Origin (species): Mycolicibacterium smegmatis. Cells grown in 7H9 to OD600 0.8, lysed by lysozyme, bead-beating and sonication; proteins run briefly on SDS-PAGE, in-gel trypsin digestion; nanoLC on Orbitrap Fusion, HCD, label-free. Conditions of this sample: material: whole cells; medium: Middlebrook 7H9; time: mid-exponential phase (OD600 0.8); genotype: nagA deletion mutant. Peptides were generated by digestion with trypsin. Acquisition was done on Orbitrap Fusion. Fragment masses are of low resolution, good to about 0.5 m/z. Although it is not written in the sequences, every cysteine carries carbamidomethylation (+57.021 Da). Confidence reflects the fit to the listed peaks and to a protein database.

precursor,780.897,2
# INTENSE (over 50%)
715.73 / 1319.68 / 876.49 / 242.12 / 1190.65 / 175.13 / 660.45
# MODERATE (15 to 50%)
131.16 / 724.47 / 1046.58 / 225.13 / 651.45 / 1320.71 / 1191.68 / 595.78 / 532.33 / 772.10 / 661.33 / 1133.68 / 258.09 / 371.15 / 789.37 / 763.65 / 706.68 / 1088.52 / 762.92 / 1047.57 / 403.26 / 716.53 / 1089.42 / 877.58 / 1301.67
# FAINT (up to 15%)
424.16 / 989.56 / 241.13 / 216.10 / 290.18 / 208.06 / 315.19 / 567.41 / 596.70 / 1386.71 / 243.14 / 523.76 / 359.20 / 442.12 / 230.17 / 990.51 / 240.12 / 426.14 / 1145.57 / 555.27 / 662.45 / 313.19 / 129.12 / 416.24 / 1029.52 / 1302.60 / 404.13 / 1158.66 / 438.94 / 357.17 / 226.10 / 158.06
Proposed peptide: IQEGSGLSKEEIDR
Assignment confidence: 0.99
Competing matches: none close
Elemental formula: C64H109N19O26
Calculated monoisotopic mass: 1559.7791 Da
Explained intensity: 69%
Bond coverage: 13 of 13
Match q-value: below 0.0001
From protein: Chaperone protein DnaK (dnaK, A0QQC8)
Residues the ladder does not order: none
Assigned peaks: 175.13 -> y1, 290.18 -> y2, 403.26 -> y3, 532.33 -> y4, 661.33 -> y5, 789.37 -> y6, 876.49 -> y7, 438.94 -> y7^2, 989.56 -> y8, 1046.58 -> y9, 523.76 -> y9^2, 1133.68 -> y10, 567.41 -> y10^2, 1190.65 -> y11, 595.78 -> y11^2, 1319.68 -> y12, 660.45 -> y12^2, 724.47 -> y13^2, 242.12 -> b2, 371.15 -> b3, 1158.66 -> b11, 1386.71 -> b13, 158.06 -> y1-NH3, 1301.67 -> y12-H2O, 651.45 -> y12-H2O^2, 225.13 -> b2-NH3, 555.27 -> b6-NH3, 772.10 -> prec-H2O^2, 404.13 -> y3+i, 662.45 -> y5+i, 877.58 -> y7+i, 990.51 -> y8+i, 1047.57 -> y9+i, 1191.68 -> y11+i, 1320.71 -> y12+i